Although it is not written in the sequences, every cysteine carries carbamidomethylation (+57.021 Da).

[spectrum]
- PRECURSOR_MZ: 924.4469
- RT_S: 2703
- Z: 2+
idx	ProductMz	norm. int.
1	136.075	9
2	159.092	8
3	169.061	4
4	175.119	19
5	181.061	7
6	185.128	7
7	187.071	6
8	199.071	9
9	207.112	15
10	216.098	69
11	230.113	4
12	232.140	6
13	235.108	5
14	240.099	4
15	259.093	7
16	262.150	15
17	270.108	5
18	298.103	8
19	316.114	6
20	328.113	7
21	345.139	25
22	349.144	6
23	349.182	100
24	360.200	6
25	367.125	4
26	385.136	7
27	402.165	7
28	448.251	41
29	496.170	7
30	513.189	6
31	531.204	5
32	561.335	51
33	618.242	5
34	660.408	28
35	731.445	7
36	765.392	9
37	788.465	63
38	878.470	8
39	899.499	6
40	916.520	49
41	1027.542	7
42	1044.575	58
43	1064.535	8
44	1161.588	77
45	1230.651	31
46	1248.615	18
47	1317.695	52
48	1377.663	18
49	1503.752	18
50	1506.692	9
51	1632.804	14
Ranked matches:
#1 SQEGESWQQGAVLVSSR 0.99
Calculated mass: 1846.8810 Da
Bonds covered: 15 of 16
Source protein: Sulfur carrier protein FdhD (fdhD, Q8X8B5)
Position in protein: 203-219
Measured neutral mass: 1846.879 Da
Order not shown by the fragments: S1-Q2
Fragment ions:
- 159.092: imm W
- 169.061: internal-EG-H2O
- 175.119: y1
- 187.071: internal-EG
- 199.071: b2-NH3
- 216.098: b2
- 262.150: y2
- 298.103: internal-EGE-H2O
- 316.114: internal-EGE
- 328.113: b3-NH3
- 345.139: b3
- 349.182: y3
- 385.136: b4-NH3
- 402.165: b4
- 448.251: y4
- 513.189: b5-H2O
- 531.204: b5
- 561.335: y5
- 618.242: b6
- 660.408: y6
- 731.445: y7
- 788.465: y8
- 899.499: y9-NH3
- 916.520: y9
- 1027.542: y10-NH3
- 1044.575: y10
- 1230.651: y11
- 1317.695: y12
- 1503.752: y14
- 1632.804: y15

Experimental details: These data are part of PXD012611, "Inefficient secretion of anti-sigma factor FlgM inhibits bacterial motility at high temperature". This sample is of Escherichia coli origin. Sample details: run type: fraction series; material: cells; pool: peptides of all growth temperatures (37°C and 42°C); extract: high pH reversed-phase peptide fraction. The digestion used trypsin. For these measurements the instrument was Q Exactive.